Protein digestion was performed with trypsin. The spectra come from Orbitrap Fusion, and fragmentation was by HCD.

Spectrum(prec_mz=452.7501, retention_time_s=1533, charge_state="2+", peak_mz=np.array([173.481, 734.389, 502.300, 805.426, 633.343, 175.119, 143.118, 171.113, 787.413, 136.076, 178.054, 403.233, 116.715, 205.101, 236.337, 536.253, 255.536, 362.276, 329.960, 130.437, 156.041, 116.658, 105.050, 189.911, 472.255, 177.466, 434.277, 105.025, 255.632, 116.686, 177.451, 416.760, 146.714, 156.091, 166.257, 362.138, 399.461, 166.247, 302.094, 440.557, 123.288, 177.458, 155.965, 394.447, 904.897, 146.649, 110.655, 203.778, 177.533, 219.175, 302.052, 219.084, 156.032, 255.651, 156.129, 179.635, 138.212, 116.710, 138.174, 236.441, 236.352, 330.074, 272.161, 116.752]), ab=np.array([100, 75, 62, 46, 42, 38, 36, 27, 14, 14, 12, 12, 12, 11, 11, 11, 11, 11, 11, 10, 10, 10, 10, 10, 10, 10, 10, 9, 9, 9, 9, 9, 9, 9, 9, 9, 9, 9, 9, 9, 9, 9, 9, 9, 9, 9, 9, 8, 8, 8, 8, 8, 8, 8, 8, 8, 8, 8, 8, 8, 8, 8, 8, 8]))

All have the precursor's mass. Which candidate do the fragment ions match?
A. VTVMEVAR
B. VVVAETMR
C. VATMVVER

Final answer: C, VATMVVER. b and y ions with a match: 2 for A, 3 for B and 8 for C.

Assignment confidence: 99%
Marked peaks: 143.118 a2, 171.113 b2, 175.119 y1, 272.161 b3, 403.233 y3, 502.300 y4, 633.343 y5, 734.389 y6, 787.413 y7-H2O, 805.426 y7